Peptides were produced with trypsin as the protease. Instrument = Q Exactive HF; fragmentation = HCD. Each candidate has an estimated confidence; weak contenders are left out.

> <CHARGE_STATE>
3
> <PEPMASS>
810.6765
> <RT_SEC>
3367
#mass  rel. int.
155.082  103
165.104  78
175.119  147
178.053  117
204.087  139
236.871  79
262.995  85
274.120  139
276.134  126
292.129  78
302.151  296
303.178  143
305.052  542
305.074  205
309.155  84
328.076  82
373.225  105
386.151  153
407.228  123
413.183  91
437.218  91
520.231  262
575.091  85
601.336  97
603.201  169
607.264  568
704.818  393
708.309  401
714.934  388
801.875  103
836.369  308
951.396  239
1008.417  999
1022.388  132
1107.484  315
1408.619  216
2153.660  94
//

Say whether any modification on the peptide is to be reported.
Yes, the peptide is modified: carbamidomethylation on C5, carbamidomethylation on C8 and carbamidomethylation on C20.

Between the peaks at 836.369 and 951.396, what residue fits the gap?
With a residue mass of 115.027, aspartate (D) matches the gap of 115.027.

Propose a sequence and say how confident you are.
GSFQC(+57.02)GPC(+57.02)QPGFVGDQTSGC(+57.02)QR
Probability correct: 0.99

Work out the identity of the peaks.
1008.42 y9, 607.26 y5, 708.31 y6, 704.82 y13^2, 1107.48 y10, 836.37 y7, 302.15 int. PGF, 520.23 y4, 951.40 y8, 1408.62 y13, 386.15 int. PC(+57.02)Q, 175.12 y1, 303.18 y2, 274.12 b3-H2O, 1022.39 b9, 276.13 int. FQ, 155.08 int. GP, 292.13 b3

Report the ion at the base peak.
Identity of m/z 1008.417: y9 - the last 9 residues (GDQTSGCQR), charge 1+.

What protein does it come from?
Cartilage oligomeric matrix protein (Comp, Q9R0G6), residues 200 to 221; the same sequence is also encoded elsewhere (other genes: 1).

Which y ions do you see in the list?
y1, y2, y4, y5, y6, y7, y8, y9, y10 and y13.

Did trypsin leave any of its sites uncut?
None were missed.